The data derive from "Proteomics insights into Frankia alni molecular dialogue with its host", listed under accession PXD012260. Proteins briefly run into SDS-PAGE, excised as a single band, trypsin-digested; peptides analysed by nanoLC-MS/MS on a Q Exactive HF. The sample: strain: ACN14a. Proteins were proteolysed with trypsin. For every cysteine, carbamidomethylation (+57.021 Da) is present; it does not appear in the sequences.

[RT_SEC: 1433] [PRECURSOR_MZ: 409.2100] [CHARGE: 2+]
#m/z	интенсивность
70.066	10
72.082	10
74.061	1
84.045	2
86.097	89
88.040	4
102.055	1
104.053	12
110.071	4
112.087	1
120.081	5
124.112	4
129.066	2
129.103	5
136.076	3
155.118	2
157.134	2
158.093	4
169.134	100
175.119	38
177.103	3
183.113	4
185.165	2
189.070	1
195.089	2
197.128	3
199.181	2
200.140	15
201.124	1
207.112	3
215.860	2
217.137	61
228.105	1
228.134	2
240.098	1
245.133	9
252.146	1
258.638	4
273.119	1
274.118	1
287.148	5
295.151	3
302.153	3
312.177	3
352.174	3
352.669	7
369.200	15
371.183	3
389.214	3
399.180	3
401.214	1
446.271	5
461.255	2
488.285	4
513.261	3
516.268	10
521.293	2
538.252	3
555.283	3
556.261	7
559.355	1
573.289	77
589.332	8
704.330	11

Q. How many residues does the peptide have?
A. A total of 7 residues.

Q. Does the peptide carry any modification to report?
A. Modifications to report: none.

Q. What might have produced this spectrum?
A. LMGFGHR
Certainty: confident, 99%
Other contenders: none in contention

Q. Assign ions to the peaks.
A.
- 86.097: immonium L/I
- 104.053: immonium M
- 110.071: immonium H
- 112.087: immonium R-NH3
- 120.081: immonium F
- 158.093: y1-NH3
- 175.119: y1
- 189.070: internal-MG
- 195.089: internal-GH
- 217.137: a2
- 245.133: b2
- 258.638: y4^2+
- 287.148: y5^2+
- 295.151: y2-NH3
- 302.153: b3
- 312.177: y2
- 352.174: y3-NH3
- 352.669: y6^2+
- 369.200: y3
- 399.180: internal-GFGH
- 516.268: y4
- 556.261: y5-NH3
- 573.289: y5
- 704.330: y6

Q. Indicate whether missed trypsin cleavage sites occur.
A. Missed cleavages: none.

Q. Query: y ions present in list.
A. y1, y2, y3, y4, y5 and y6.

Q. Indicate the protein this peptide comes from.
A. Citrate synthase (gltA, Q0RUE9), residues 304 to 310 (other genes whose proteins hold it: 1).

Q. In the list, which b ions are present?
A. b2 and b3.